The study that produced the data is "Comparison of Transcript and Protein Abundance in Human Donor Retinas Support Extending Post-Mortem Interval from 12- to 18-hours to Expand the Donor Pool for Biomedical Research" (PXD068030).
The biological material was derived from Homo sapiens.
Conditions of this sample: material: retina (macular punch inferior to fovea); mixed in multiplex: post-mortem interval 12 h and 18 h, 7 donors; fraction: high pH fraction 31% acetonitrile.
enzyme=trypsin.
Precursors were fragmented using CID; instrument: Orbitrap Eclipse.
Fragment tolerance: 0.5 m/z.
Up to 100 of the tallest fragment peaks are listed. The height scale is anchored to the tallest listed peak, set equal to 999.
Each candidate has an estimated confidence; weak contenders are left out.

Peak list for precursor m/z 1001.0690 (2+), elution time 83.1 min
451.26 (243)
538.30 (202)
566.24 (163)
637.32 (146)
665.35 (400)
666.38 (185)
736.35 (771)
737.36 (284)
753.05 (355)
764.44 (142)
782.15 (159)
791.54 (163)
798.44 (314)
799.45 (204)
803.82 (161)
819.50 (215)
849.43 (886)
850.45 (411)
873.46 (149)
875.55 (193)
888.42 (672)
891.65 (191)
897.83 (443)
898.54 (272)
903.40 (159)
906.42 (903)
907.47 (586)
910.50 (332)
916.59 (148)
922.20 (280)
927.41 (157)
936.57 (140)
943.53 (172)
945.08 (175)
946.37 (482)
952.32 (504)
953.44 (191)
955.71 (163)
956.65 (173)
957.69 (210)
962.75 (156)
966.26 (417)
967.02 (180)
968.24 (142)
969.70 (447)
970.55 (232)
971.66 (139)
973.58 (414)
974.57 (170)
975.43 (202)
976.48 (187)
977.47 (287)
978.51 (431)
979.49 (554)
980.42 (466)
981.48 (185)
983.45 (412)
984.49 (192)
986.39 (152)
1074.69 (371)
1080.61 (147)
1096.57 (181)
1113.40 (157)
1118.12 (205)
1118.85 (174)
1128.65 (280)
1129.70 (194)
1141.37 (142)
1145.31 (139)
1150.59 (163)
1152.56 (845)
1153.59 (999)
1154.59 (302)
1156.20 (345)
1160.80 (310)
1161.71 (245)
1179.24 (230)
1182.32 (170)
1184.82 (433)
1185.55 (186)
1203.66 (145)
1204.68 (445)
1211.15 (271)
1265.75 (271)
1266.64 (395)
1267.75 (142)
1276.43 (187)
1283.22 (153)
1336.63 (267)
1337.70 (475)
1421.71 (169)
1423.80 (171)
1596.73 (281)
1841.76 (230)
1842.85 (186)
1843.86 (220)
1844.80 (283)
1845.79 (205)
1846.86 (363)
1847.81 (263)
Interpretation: [TMTpro]-TC[Carbamidomethyl]VAIGVPTPIINWR, probability 50%
Observed mass: 2000.123 Da
Fragment matches: 538.30 -> a2; 566.24 -> b2; 637.32 -> a3; 665.35 -> b3; 666.38 -> b3 iso1; 736.35 -> b4; 737.36 -> b4 iso1; 798.44 -> y6; 799.45 -> y6 iso1; 849.43 -> b5; 850.45 -> b5 iso1; 888.42 -> b6-H2O; 906.42 -> b6; 907.47 -> b6 iso1; 1152.56 -> y10; 1185.55 -> b9-H2O; 1203.66 -> b9; 1265.75 -> y11; 1336.63 -> y12